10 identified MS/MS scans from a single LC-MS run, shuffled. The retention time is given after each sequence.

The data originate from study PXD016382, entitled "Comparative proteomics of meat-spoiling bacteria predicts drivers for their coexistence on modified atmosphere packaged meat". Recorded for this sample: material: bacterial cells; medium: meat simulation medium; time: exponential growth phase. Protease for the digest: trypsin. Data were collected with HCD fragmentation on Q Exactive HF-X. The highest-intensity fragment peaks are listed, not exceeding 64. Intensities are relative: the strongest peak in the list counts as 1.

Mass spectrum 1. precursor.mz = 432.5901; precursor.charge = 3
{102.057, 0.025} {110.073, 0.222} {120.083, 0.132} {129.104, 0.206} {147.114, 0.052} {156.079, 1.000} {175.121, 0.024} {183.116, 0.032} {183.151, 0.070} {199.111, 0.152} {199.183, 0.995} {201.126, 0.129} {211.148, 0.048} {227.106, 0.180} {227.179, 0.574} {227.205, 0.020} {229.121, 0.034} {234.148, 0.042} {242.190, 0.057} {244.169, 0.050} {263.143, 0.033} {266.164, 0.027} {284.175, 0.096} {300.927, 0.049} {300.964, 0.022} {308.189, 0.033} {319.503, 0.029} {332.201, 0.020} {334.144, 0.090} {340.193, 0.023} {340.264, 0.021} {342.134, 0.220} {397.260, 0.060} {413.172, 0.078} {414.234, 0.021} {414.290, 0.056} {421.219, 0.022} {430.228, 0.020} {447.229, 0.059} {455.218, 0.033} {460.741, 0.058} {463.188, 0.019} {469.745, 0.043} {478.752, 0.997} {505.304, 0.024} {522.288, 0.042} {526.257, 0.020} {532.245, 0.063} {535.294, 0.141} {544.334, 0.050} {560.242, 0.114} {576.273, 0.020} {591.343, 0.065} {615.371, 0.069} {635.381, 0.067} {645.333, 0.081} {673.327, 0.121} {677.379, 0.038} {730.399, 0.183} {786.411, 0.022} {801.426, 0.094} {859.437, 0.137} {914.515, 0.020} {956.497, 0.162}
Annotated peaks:
156.079  y1
284.175  y2
397.260  y3
544.334  y4
615.371  y5
308.189  y5^2
730.399  y6
859.437  y7
430.228  y7^2
956.497  y8
478.752  y8^2
319.503  y8^3
535.294  y9^2
227.179  b2
340.264  b3
266.164  y2-H2O
421.219  y7-H2O^2
469.745  y8-H2O^2
199.183  a2
183.151  int(LP-CO)
199.111  int(PE-CO)
211.148  int(LP)
227.106  int(PE)
242.190  int(LK)
332.201  int(AFL)
334.144  int(DAF)
340.193  int(LPE)
342.134  int(PED)
413.172  int(PEDA)
447.229  int(DAFL)
455.218  int(LPED)
463.188  int(EDAF)
560.242  int(PEDAF)
673.327  int(PEDAFL)
102.057  Imm-E
110.073  Imm-H
120.083  Imm-F
Top hit: ILLPEDAFLKH
Match probability: 99%
Recorded at 53.0 min

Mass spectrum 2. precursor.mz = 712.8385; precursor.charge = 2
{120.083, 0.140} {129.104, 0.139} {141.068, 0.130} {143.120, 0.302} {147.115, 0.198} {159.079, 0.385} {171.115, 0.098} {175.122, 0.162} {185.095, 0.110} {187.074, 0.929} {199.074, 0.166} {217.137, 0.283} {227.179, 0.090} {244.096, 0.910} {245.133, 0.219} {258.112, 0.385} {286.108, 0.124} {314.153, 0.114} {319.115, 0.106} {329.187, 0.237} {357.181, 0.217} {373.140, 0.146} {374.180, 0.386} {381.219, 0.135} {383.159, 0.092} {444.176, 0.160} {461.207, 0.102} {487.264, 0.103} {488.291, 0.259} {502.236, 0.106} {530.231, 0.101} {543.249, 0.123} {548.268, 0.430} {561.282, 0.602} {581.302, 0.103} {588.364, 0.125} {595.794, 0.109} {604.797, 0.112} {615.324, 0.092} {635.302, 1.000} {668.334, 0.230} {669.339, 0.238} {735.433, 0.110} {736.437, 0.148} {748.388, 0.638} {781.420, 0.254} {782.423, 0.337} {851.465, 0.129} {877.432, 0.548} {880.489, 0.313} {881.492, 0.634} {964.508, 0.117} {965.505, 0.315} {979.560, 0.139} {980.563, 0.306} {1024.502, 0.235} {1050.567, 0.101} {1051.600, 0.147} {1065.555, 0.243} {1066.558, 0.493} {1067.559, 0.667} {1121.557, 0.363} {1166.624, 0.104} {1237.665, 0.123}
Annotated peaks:
175.122  y1
548.268  y5
635.302  y6
748.388  y7
877.432  y8
1024.502  y9
1121.557  y10
561.282  y10^2
604.797  y11^2
595.794  y11-H2O^2
199.074  b2-H2O
286.108  b3-H2O
383.159  b4-H2O
530.231  b5-H2O
374.180  int(PFE)
461.207  int(SPFE)
487.264  int(PFEL)
120.083  Imm-F
Top hit: ESSPFELSGGQMR
Match probability: 99%
Recorded at 45.4 min

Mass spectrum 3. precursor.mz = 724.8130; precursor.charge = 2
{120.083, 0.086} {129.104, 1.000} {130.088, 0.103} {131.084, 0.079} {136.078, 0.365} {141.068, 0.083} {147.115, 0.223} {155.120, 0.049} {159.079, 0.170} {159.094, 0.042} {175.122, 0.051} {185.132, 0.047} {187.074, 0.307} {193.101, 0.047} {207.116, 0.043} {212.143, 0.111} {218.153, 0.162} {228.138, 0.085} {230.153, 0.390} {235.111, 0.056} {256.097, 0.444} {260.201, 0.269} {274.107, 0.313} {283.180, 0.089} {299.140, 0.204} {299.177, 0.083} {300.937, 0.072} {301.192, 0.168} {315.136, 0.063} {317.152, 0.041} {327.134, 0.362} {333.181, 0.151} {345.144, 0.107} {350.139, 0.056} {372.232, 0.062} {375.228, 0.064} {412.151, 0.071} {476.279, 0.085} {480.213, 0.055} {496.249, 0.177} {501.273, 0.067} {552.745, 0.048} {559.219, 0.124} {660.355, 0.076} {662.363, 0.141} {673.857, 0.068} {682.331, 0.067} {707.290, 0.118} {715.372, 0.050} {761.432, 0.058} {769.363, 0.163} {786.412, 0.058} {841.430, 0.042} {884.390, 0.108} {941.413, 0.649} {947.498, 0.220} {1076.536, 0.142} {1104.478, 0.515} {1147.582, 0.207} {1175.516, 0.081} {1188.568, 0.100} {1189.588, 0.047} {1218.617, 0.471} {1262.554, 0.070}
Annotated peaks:
147.115  y1
218.153  y2
333.181  y3
496.249  y4
682.331  y5
769.363  y6
884.390  y7
941.413  y8
1104.478  y9
552.745  y9^2
1175.516  y10
1262.554  y11
187.074  b2
274.107  b3
345.144  b4
129.104  y1-H2O
130.088  y1-NH3
256.097  b3-H2O
327.134  b4-H2O
159.079  a2
317.152  a4
207.116  int(AY-CO)
235.111  int(AY)
350.139  int(YDA)
136.078  Imm-Y
159.094  Imm-W
Top hit: ADSAYGDSWYDAK
Match probability: 99%
Recorded at 41.3 min

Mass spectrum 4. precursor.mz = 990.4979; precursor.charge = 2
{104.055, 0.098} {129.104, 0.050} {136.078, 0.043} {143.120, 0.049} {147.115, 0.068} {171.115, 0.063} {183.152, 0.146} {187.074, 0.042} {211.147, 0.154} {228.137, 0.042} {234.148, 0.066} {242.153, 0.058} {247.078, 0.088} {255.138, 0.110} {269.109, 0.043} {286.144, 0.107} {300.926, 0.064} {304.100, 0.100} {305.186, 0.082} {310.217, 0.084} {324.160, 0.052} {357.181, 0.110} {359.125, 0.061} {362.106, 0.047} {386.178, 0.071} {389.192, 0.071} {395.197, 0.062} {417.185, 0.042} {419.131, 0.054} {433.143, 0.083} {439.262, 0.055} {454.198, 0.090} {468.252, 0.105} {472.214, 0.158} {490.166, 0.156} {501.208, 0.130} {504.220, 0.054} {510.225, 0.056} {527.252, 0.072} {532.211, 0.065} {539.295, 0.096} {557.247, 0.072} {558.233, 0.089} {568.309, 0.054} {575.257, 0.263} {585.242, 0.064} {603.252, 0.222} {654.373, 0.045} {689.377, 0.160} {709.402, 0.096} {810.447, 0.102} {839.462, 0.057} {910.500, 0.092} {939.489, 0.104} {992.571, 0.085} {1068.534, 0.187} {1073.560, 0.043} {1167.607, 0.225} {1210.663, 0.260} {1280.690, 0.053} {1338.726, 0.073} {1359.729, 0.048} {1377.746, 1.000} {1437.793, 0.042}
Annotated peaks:
147.115  y1
234.148  y2
305.186  y3
468.252  y4
539.295  y5
709.402  y7
810.447  y8
939.489  y9
1068.534  y10
1167.607  y11
1280.690  y12
1377.746  y13
689.377  y13^2
187.074  b2
433.143  b4
490.166  b5
603.252  b6
129.104  y1-H2O
1359.729  y13-H2O
585.242  b6-H2O
575.257  a6
143.120  int(GL-CO)
171.115  int(GL)
183.152  int(LP-CO)
211.147  int(LP)
242.153  int(GLA)
247.078  int(DM)
286.144  int(DGL)
304.100  int(MDG)
310.217  int(PIV)
362.106  int(DMD)
417.185  int(MDGL)
419.131  int(DMDG)
439.262  int(PIVE)
568.309  int(PIVEE)
104.055  Imm-M
136.078  Imm-Y
Top hit: ADMDGLPIVEETGLAYASK
Match probability: 99%
Recorded at 57.7 min

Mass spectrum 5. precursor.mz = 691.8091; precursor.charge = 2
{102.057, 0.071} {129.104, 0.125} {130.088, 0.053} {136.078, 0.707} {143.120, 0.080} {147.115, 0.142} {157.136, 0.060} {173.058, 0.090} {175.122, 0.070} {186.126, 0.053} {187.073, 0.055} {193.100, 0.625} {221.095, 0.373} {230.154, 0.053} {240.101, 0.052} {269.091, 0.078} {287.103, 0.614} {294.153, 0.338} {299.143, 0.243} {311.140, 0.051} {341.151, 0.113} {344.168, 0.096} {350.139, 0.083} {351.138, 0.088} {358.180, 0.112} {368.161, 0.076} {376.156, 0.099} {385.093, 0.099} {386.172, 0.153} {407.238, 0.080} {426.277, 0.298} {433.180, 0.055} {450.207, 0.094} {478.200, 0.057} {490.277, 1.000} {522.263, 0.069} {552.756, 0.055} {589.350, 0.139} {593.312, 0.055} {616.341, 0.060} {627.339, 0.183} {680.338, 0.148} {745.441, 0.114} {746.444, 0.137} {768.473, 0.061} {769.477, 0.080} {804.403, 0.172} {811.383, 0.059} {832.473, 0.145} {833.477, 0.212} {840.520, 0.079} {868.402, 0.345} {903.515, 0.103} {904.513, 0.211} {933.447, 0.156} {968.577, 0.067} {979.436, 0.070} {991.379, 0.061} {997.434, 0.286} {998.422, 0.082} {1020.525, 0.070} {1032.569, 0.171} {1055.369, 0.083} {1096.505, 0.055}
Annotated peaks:
147.115  y1
294.153  y2
407.238  y3
522.263  y4
680.338  y6
811.383  y7
868.402  y8
173.058  b2
287.103  b3
386.172  b4
129.104  y1-H2O
130.088  y1-NH3
230.154  y2-CH4SO
616.341  y6-CH4SO
804.403  y8-CH4SO
933.447  y9-CH4SO
979.436  y9-H2O
269.091  b3-H2O
368.161  b4-H2O
358.180  a4
376.156  int(DIM[Oxidation])
102.057  Imm-E
Top hit: DGNVEGMSADIM[Oxidation]K
Match probability: 99%
Another precursor seems to contribute: GYEGAASGVVPVM[Oxidation]K, 2+, precursor 690.86. Ions: b2 221.095, b3 350.139, b5 478.200, y4 490.277, y5 589.350, y7 745.441, y8 832.473, y9 903.515
Recorded at 37.6 min

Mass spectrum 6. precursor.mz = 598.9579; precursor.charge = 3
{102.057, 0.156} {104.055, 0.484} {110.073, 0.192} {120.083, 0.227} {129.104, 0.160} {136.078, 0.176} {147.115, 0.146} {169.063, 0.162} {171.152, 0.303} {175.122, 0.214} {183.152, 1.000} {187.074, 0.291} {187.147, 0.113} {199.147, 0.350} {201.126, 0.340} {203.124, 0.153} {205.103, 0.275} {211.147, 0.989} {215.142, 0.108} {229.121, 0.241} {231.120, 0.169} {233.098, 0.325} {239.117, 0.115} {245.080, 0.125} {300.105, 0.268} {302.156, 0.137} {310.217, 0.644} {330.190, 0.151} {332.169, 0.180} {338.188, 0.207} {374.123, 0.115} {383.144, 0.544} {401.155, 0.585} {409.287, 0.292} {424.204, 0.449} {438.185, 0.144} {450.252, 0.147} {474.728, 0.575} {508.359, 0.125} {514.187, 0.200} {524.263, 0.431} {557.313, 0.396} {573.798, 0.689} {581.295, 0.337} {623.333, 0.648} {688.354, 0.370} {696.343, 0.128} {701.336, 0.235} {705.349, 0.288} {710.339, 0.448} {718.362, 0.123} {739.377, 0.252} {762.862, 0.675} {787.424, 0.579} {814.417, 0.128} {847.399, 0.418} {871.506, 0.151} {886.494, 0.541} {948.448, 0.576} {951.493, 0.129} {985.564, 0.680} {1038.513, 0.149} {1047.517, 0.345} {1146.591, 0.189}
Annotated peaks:
175.122  y1
450.252  y4
581.295  y5
710.339  y6
847.399  y7
424.204  y7^2
474.728  y8^2
1047.517  y9
524.263  y9^2
1146.591  y10
573.798  y10^2
623.333  y11^2
739.377  y13^2
187.074  b2
169.063  b2-H2O
300.105  b3-H2O
401.155  b4-H2O
102.057  a1
330.190  int(MVV)
332.169  int(TMV)
338.188  int(VTH)
104.055  Imm-M
110.073  Imm-H
120.083  Imm-F
Top hit: EGMTMVVVTHEMGFAR
Match probability: 99%
Recorded at 52.8 min

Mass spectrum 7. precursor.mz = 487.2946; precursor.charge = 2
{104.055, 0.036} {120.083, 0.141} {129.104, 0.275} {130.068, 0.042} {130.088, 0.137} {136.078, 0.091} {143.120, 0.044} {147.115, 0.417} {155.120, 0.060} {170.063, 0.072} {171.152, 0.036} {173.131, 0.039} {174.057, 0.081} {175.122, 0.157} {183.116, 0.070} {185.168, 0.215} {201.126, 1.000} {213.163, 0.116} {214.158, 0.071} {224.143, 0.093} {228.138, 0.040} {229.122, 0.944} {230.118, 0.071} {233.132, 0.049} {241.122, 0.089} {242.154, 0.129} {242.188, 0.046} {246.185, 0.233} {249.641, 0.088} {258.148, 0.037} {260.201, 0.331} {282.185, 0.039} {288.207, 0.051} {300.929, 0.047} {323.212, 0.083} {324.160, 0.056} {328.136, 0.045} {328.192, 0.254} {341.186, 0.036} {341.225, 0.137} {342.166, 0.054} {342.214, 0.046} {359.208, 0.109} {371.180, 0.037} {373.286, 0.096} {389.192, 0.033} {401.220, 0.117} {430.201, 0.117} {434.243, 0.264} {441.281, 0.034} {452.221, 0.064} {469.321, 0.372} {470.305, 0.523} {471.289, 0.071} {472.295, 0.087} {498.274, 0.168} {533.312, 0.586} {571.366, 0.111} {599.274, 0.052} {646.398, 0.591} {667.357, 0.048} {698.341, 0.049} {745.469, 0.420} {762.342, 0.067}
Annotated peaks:
175.122  y1
434.243  y4
533.312  y5
646.398  y6
745.469  y7
229.122  b2
328.192  b3
441.281  b4
201.126  a2
185.168  int(IV-CO)
213.163  int(IV)
Top hit: DIVIVSTAR
Match probability: 98%
Recorded at 42.5 min

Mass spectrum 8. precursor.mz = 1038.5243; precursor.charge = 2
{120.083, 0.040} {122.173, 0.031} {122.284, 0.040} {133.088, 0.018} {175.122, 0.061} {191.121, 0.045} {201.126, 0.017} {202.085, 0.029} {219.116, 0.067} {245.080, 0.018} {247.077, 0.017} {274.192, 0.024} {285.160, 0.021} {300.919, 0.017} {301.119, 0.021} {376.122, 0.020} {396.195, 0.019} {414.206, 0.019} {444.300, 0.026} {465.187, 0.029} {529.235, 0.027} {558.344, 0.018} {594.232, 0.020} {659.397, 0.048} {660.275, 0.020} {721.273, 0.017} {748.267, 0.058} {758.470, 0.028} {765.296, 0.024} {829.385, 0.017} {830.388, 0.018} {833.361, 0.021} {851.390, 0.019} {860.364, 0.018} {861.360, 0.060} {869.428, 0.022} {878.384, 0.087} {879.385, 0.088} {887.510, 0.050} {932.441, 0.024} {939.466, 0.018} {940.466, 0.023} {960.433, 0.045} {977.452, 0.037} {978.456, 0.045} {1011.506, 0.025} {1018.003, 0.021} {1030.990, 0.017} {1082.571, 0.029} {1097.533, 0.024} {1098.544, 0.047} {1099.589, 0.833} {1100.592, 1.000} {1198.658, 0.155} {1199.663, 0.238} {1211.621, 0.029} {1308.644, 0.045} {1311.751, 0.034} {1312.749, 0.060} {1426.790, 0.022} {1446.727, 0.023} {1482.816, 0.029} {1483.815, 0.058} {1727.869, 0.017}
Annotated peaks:
175.122  y1
274.192  y2
444.300  y4
558.344  y5
659.397  y6
758.470  y7
887.510  y8
1099.589  y10
1198.658  y11
1311.751  y12
1482.816  y14
219.116  b2
465.187  b4
594.232  b5
765.296  b7
878.384  b8
977.452  b9
1082.571  y10-NH3
748.267  b7-NH3
860.364  b8-H2O
861.360  b8-NH3
960.433  b9-NH3
191.121  a2
201.126  int(VT)
245.080  int(DE)
247.077  int(MD)
285.160  int(GNL)
301.119  int(EGN)
376.122  int(MDE)
414.206  int(EGNL)
120.083  Imm-F
879.385  b8 isotope
978.456  b9 isotope
1100.592  y10 isotope
Top hit: AFMDEGNLVPDEVTNGIVR
Match probability: 99%
Recorded at 56.0 min

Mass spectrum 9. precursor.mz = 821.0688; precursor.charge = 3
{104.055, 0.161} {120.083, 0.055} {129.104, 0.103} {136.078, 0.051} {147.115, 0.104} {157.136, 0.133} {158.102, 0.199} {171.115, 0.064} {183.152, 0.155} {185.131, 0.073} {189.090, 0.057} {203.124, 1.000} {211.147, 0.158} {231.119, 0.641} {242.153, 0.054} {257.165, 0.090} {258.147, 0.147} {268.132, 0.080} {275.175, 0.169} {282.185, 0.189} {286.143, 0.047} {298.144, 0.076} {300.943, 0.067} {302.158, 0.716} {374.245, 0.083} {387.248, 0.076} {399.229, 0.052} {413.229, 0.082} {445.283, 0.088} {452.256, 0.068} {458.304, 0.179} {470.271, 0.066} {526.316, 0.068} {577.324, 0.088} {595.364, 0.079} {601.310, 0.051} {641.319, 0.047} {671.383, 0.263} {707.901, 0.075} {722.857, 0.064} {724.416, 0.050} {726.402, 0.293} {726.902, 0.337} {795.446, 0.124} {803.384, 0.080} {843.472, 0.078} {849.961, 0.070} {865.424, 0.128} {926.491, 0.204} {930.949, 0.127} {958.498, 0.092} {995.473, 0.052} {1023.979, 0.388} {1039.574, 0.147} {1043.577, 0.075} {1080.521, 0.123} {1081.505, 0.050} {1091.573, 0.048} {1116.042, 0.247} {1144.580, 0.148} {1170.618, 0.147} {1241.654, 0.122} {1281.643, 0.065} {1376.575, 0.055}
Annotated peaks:
147.115  y1
275.175  y2
374.245  y3
445.283  y4
671.383  y6
843.472  y8
958.498  y9
1144.580  y10
1281.643  y11
641.319  y11^2
722.857  y12^2
865.424  y15^2
930.949  y16^2
995.473  y17^2
1023.979  y18^2
1080.521  y19^2
1116.042  y20^2
231.119  b2
302.158  b3
601.310  b6
129.104  y1-H2O
257.165  y2-H2O
258.147  y2-NH3
724.416  y7-H2O
413.229  y8-H2O^2
203.124  a2
157.136  int(AL-CO)
171.115  int(VA)
185.131  int(AL)
242.153  int(ALG)
286.143  int(GLD)
298.144  int(APE)
104.055  Imm-M
136.078  Imm-Y
Top hit: MVALGEMGLDYHWDTAPEAVQK
Match probability: 99%
Recorded at 55.5 min

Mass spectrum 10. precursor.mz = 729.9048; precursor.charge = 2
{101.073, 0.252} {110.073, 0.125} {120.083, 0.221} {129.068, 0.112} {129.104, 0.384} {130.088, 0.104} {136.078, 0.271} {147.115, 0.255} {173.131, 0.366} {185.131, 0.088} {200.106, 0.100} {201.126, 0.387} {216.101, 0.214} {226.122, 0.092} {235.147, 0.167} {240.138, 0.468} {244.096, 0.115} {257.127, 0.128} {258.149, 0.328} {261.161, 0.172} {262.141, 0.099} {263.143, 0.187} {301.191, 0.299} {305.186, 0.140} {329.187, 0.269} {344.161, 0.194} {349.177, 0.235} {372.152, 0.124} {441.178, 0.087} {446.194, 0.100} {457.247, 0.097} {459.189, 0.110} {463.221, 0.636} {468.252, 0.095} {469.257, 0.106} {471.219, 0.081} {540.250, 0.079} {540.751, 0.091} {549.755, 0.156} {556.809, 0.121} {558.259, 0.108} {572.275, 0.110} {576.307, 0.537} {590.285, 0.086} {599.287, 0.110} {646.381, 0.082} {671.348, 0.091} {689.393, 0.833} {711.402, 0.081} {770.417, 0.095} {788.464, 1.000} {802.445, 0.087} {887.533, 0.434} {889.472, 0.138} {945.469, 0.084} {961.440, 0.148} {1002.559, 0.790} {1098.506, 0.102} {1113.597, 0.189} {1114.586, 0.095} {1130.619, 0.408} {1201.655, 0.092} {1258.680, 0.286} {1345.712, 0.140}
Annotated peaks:
147.115  y1
262.141  y2
349.177  y3
463.221  y4
576.307  y5
689.393  y6
788.464  y7
887.533  y8
1002.559  y9
1130.619  y10
1201.655  y11
1258.680  y12
1345.712  y13
201.126  b2
258.149  b3
329.187  b4
457.247  b5
572.275  b6
671.348  b7
770.417  b8
129.104  y1-H2O
130.088  y1-NH3
446.194  y4-NH3
1113.597  y10-NH3
556.809  y10-H2O^2
240.138  b3-H2O
173.131  a2
301.191  a4
129.068  int(GA)
200.106  int(AQ)
216.101  int(SGA)
244.096  int(QD)
257.127  int(GAQ)
344.161  int(SGAQ)
101.073  Imm-Q
Top hit: LSGAQDVVLLNSDK
Match probability: 99%
Recorded at 45.5 min